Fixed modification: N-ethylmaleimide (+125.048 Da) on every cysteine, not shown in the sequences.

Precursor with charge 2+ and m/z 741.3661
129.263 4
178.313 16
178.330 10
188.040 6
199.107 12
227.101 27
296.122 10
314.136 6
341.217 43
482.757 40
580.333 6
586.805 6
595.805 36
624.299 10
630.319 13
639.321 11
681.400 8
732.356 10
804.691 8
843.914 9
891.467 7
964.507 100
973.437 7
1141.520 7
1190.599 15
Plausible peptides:
#1 FGSPEPADTPAAPPK: 0.90
Theoretical neutral mass: 1480.7198 Da
Precursor mass error: -1.5 ppm
Share of listed intensity explained: 80%
Bond coverage: 5 of 14
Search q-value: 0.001
Protein's organism: Rhodotorula toruloides
Observed mass: 1480.718 Da
Stretches of unproven order: F1-G2, P4-E5, P6-D8, T9-A12, P13-K15
Interpreted peaks:
129.263 4 ?
178.313 16 ?
178.330 10 ?
188.040 6 ?
199.107 12 internal TP
227.101 27 internal PE
296.122 10 internal SPE-H2O
314.136 6 internal SPE
341.217 43 y3
482.757 40 y10 2+
580.333 6 ?
586.805 6 y12-H2O 2+
595.805 36 y12 2+
624.299 10 ?
630.319 13 y13-H2O 2+
639.321 11 y13 2+
681.400 8 y7
732.356 10 precursor-H2O 2+
804.691 8 ?
843.914 9 ?
891.467 7 ?
964.507 100 y10
973.437 7 ?
1141.520 7 b12
1190.599 15 y12

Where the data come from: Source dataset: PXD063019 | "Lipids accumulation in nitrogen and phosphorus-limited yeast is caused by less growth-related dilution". Organisms in this study: Yarrowia lipolytica and Rhodotorula toruloides. Protease: trypsin. Fragmentation technique: HCD.